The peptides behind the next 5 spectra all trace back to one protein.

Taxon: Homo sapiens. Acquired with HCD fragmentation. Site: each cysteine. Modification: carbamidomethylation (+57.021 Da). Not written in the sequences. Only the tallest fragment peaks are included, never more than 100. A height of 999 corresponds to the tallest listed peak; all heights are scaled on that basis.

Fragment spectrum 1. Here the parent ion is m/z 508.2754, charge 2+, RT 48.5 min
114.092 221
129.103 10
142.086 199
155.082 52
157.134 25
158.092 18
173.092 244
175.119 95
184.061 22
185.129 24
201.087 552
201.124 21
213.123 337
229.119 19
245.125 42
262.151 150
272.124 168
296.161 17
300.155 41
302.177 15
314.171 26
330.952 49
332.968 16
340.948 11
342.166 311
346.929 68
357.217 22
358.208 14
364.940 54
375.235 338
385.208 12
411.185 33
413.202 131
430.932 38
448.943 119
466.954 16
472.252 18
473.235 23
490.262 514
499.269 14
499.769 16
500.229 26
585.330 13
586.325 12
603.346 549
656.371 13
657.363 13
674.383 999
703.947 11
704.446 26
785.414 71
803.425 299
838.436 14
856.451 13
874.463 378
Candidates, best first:
* (ac)-VAEALDISR	confident, 99%
Explained peaks:
175.12,y1
262.15,y2
375.24,y3
490.26,y4
603.35,y5
302.18,y5(2+)
674.38,y6
803.43,y7
874.46,y8
142.09,b1
213.12,b2
342.17,b3
413.20,b4
158.09,y1-NH3
245.13,y2-NH3
358.21,y3-NH3
472.25,y4-H2O
473.24,y4-NH3
585.33,y5-H2O
586.33,y5-NH3
656.37,y6-H2O
657.36,y6-NH3
785.41,y7-H2O
856.45,y8-H2O
114.09,a1
185.13,a2
314.17,a3
385.21,a4
499.27,prec-H2O(2+)
173.09,int. AE-CO
201.09,int. AE
201.12,int. IS
229.12,int. LD
272.12,int. AEA
300.16,int. ALD
499.77,prec-H2O(2+) isotope

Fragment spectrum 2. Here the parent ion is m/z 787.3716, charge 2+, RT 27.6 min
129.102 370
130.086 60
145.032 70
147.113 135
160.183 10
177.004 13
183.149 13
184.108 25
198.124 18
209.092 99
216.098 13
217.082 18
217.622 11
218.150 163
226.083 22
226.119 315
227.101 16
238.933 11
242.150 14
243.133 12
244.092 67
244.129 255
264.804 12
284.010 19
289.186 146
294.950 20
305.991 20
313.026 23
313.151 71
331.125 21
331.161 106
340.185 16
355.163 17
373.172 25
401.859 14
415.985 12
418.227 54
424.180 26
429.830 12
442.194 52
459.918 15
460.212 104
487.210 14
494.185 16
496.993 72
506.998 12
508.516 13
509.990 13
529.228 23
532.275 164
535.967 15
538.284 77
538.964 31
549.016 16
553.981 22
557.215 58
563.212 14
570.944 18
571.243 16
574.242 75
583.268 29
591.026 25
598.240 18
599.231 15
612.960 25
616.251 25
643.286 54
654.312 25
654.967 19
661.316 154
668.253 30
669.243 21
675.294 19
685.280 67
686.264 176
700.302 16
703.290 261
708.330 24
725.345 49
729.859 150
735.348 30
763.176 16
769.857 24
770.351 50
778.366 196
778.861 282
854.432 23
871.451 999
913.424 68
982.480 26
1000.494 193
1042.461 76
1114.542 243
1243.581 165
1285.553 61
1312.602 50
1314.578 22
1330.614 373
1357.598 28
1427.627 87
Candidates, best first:
* DKSENEPIENEAAK	confident, 99%
Explained peaks:
147.11,y1
218.15,y2
289.19,y3
418.23,y4
532.28,y5
661.32,y6
871.45,y8
1000.49,y9
1114.54,y10
1243.58,y11
1330.61,y12
729.86,y13(2+)
244.13,b2
331.16,b3
574.24,b5
703.29,b6
913.42,b8
1042.46,b9
1285.55,b11
643.29,b11(2+)
1427.63,b13
129.10,y1-H2O
130.09,y1-NH3
854.43,y8-NH3
982.48,y9-H2O
1312.60,y12-H2O
226.12,b2-H2O
227.10,b2-NH3
313.15,b3-H2O
442.19,b4-H2O
557.22,b5-NH3
685.28,b6-H2O
686.26,b6-NH3
675.29,a6
778.37,prec-H2O(2+)
778.86,prec-NH3(2+)
216.10,int. EN-CO
217.08,int. SE
226.08,int. EN-H2O
243.13,int. IE
244.09,int. EN
331.13,int. SEN
340.19,int. EPI
583.27,int. PIENE
654.31,int. PIENEA

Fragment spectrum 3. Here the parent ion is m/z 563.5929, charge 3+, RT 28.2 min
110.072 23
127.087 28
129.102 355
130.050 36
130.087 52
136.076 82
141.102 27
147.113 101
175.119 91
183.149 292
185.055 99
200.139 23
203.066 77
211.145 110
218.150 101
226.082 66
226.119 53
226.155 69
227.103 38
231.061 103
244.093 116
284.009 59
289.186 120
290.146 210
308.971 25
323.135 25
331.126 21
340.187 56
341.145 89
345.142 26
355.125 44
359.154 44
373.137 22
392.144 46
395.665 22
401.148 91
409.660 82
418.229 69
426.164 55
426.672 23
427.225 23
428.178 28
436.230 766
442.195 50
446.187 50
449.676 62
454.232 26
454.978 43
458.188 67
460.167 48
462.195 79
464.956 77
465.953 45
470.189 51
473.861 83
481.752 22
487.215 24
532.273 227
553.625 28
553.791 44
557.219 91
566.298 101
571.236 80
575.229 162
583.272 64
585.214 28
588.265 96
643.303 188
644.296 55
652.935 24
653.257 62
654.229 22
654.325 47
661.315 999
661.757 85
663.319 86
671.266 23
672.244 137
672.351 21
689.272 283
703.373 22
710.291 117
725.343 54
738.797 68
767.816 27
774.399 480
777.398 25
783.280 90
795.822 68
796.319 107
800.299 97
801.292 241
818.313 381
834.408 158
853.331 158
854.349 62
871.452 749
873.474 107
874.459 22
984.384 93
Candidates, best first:
* DDKSENEPIENEAAK	confident, 99%
Explained peaks:
147.11,y1
218.15,y2
289.19,y3
418.23,y4
532.27,y5
661.32,y6
774.40,y7
871.45,y8
436.23,y8(2+)
231.06,b2
359.15,b3
446.19,b4
575.23,b5
689.27,b6
345.14,b6(2+)
818.31,b7
409.66,b7(2+)
458.19,b8(2+)
129.10,y1-H2O
130.09,y1-NH3
200.14,y2-H2O
643.30,y6-H2O
644.30,y6-NH3
427.23,y8-H2O(2+)
341.15,b3-H2O
428.18,b4-H2O
557.22,b5-H2O
671.27,b6-H2O
672.24,b6-NH3
800.30,b7-H2O
801.29,b7-NH3
401.15,b7-NH3(2+)
449.68,b8-NH3(2+)
203.07,a2
183.15,int. PI-CO
211.15,int. PI
226.08,int. EN-H2O
227.10,int. EP
244.09,int. EN
331.13,int. SEN
340.19,int. EPI
355.13,int. ENE-H2O
373.14,int. ENE
454.23,int. NEPI
460.17,int. SENE
470.19,int. ENEP
583.27,int. PIENE

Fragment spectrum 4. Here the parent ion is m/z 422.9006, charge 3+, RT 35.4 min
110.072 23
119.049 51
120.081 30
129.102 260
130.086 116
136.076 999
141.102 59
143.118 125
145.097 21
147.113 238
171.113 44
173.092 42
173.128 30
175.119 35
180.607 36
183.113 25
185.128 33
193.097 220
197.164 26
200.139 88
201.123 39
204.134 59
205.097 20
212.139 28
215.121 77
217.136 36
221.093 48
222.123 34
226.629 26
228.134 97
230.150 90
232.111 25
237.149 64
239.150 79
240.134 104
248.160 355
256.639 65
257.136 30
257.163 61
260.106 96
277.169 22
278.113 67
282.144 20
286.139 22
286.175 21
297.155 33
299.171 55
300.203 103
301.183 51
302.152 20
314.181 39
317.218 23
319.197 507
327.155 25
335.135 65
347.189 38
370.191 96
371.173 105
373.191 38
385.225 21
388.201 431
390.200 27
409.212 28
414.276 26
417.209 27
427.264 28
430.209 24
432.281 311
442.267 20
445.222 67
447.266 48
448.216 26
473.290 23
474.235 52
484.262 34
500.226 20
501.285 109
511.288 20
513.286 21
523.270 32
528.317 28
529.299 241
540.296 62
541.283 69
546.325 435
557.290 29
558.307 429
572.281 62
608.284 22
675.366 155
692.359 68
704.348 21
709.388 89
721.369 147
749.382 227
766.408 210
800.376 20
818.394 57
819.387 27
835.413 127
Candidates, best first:
* KQMIGYNLATK	confident, 99%
Explained peaks:
147.11,y1
248.16,y2
319.20,y3
432.28,y4
546.33,y5
709.39,y6
766.41,y7
257.16,b2
388.20,b3
501.29,b4
558.31,b5
721.37,b6
835.41,b7
129.10,y1-H2O
130.09,y1-NH3
230.15,y2-H2O
528.32,y5-H2O
529.30,y5-NH3
692.36,y6-NH3
749.38,y7-NH3
239.15,b2-H2O
240.13,b2-NH3
120.08,b2-H2O(2+)
370.19,b3-H2O
371.17,b3-NH3
484.26,b4-NH3
540.30,b5-H2O
541.28,b5-NH3
704.35,b6-NH3
818.39,b7-NH3
473.29,a4
143.12,int. IG-CO
145.10,int. AT-CO
171.11,int. IG
173.09,int. AT
185.13,int. LA
193.10,int. GY-CO
200.14,int. NL-CO
221.09,int. GY
228.13,int. NL
232.11,int. QM-CO
260.11,int. QM
278.11,int. YN
286.18,int. LAT
299.17,int. NLA
302.15,int. MIG
335.14,int. GYN
373.19,int. QMI
430.21,int. QMIG
448.22,int. IGYN
136.08,imm Y

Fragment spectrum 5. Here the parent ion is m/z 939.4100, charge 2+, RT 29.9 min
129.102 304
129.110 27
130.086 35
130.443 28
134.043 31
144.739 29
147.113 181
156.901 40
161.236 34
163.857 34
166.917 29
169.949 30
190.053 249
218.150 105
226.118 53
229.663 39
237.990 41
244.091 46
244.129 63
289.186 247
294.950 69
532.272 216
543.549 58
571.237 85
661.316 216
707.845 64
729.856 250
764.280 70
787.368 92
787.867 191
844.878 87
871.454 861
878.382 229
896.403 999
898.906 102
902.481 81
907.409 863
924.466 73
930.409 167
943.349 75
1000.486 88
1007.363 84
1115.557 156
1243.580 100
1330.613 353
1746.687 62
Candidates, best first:
* (ac)-M(ox)DDKSENEPIENEAAK	confident, 99%
Explained peaks:
147.11,y1
218.15,y2
289.19,y3
532.27,y5
661.32,y6
871.45,y8
1000.49,y9
1243.58,y11
1330.61,y12
729.86,y13(2+)
787.37,y14(2+)
844.88,y15(2+)
190.05,b1
764.28,b6
1007.36,b8
129.10,y1-H2O
130.09,y1-NH3
571.24,b5-CH4SO
907.41,prec-CH4SO(2+)
930.41,prec-H2O(2+)
244.09,int. EN
244.13,int. DK

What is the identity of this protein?
Succinate--CoA ligase [GDP-forming] subunit beta, mitochondrial (SUCLG2, Q96I99).

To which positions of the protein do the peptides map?
KQMIGYNLATK (118-128), VAEALDISR (142-150), MDDKSENEPIENEAAK (276-291), DDKSENEPIENEAAK (277-291), DKSENEPIENEAAK (278-291).

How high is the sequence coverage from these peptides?
Of the 432 residues in the protein, the peptides cover 36, or 8%.